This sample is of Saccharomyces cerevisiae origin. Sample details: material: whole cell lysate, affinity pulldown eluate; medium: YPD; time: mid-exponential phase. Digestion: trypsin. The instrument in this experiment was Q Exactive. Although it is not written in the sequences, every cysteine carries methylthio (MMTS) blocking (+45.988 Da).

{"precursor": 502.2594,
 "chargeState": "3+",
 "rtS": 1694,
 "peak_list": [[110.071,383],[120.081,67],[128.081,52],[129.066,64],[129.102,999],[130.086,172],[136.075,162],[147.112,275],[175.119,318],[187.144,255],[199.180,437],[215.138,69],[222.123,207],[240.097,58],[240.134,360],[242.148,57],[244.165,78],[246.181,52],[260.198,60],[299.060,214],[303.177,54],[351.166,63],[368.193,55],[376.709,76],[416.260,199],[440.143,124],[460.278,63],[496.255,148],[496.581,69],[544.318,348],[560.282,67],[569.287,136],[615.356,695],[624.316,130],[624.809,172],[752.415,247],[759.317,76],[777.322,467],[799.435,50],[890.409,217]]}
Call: [Gln->pyro-Glu]-QKQEQQHAQLQR
Match confidence: 99%
PTMs: cyclisation to pyroglutamate on the N-terminus
Formula: C62H101N23O21
Monoisotopic mass: 1503.7542 Da
Mass error: +1.4 ppm
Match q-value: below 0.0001
Neutral mass: 1503.756 Da
Order not shown by the fragments: Q1-K2, E4-Q6
Explained peaks: {"imm. H": 110.071, "y1+": 175.119, "b2-H2O+": 222.123, "b2+": 240.134, "int(QL)": 242.148, "y2+": 303.177, "b3-NH3+": 351.166, "b3+": 368.193, "y6++": 376.709, "y3+": 416.260, "precursor-H2O+++": 496.255, "precursor-NH3+++": 496.581, "y4+": 544.318, "y9-H2O++": 560.282, "y9++": 569.287, "y5+": 615.356, "y10-H2O++": 624.316, "y10-NH3++": 624.809, "y6+": 752.415, "b7+": 890.409}